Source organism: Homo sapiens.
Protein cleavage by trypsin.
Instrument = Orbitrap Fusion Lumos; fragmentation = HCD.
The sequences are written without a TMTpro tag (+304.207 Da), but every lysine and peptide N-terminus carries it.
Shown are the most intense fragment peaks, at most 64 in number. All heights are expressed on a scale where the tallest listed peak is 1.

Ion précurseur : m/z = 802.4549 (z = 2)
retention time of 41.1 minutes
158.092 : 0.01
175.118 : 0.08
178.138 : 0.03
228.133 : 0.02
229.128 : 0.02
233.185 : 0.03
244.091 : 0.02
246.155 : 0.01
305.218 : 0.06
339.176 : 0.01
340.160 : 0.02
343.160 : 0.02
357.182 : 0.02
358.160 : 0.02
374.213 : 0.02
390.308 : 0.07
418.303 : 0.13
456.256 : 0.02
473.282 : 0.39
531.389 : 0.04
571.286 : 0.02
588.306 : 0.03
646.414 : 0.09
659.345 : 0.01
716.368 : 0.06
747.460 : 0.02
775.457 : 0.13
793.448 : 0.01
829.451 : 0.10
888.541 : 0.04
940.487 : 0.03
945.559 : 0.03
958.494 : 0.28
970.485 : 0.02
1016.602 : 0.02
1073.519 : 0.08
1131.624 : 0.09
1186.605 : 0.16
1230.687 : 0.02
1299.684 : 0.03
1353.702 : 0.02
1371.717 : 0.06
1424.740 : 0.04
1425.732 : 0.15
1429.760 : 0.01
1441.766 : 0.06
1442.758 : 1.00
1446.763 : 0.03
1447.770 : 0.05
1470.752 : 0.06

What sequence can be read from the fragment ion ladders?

Given a precursor m/z of 802.4549 and a charge of 2+, the neutral mass equals 1602.895 Da.

y ions: C-terminus first, starting mass water plus a proton (19.018):
y1 175.118: +156.100 = R
y2 246.155: +71.037 = A
y3 374.213: +128.058 = Q
y4 473.282: +99.069 = V
y5 588.306: +115.024 = D
y6 659.345: +71.039 = A
y7 716.368: +57.023 = G
y8 829.451: +113.083 = L/I
y9 958.494: +129.043 = E
y10 1073.519: +115.025 = D
y11 1186.605: +113.086 = L/I
End of the y ladder to MH+: 417.30 = L/I with the terminal +304.21

From the N-terminus, the b series, with one proton (1.007) as its origin:
b1 418.303: +417.296 = L/I with the terminal +304.21
b2 531.389: +113.086 = L/I
b3 646.414: +115.025 = D
b4 775.457: +129.043 = E
b5 888.541: +113.084 = L/I
b6 945.559: +57.018 = G
b7 1016.602: +71.043 = A
b8 1131.624: +115.022 = D
b9 1230.687: +99.063 = V
Last b ion to whole peptide (MH+, less water): 355.20 = a stretch of undetermined residues

So the match is ILDEIGADVQAR, and its mass works out to 1602.890 Da. The mass differences alone cannot distinguish L from I.

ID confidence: confident, 99%
Ions assigned: 175.118 y1, 246.155 y2, 374.213 y3, 473.282 y4, 588.306 y5, 659.345 y6, 716.368 y7, 829.451 y8, 958.494 y9, 1073.519 y10, 1186.605 y11, 418.303 b1, 531.389 b2, 646.414 b3, 775.457 b4, 888.541 b5, 945.559 b6, 1016.602 b7, 1131.624 b8, 1230.687 b9, 1429.760 b11, 158.092 y1-NH3, 229.128 y2-NH3, 357.182 y3-NH3, 456.256 y4-NH3, 571.286 y5-NH3, 940.487 y9-H2O, 390.308 a1, 747.460 a4, 793.448 precursor-H2O(2+), 228.133 int. VQ, 244.091 int. GAD, 343.160 int. DVQ, 358.160 int. LDE